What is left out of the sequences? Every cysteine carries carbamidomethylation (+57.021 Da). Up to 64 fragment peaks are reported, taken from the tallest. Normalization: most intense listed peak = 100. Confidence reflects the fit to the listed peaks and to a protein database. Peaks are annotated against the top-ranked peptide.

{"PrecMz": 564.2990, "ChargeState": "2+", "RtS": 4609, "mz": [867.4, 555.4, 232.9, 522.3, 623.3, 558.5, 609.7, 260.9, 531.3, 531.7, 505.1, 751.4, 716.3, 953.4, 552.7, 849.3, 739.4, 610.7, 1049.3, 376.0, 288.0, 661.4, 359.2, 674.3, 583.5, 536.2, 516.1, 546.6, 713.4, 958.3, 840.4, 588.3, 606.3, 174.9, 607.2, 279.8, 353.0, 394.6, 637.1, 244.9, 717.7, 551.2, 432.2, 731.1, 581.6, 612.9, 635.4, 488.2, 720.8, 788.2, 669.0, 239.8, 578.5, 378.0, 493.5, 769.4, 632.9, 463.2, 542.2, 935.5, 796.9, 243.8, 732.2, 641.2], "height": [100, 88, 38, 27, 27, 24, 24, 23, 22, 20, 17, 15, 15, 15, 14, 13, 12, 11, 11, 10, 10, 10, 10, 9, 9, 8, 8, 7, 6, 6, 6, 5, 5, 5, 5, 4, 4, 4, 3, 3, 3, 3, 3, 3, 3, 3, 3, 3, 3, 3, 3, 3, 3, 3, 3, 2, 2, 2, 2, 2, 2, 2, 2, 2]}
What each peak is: y1 +R = 174.9; y2 +I = 288.0; y3 +A = 359.2; y4 +Y = 522.3; y5 +T = 623.3; y7 +DE = 867.4; b2 +FI = 260.9; b3 +D = 376.0; b4 +E = 505.1; b6 +TY = 769.4; b7 +A = 840.4; b8 +I = 953.4; y7-H2O = 849.3; b5-H2O = 588.3; b6-H2O = 751.4; b8-H2O = 935.5; a2 = 232.9; precursor-H2O^2 = 555.4
Possible identities:
1) FIDETYAIR, 0.99
Mods: none; Molecular formula: C52H78N12O16; Precursor error: +15.6 ppm; Share of listed intensity explained: 58%; Bond coverage: 7 of 8; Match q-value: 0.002; Protein: Uncharacterized protein possibly related to zinc-resistance (TOL2_C08940, K0NJM2); Species: Desulfobacula toluolica; Neutral mass: 1126.583 Da; Order not shown by the fragments: F1-I2

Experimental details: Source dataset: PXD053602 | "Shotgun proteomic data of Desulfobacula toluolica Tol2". Species of origin: Desulfobacula toluolica Tol2. Sample details: strain: Tol2; material: cells. The proteins underwent trypsin digestion. Recorded on Bruker Daltonics amaZon series. Fragment m/z values are accurate only to about 0.5.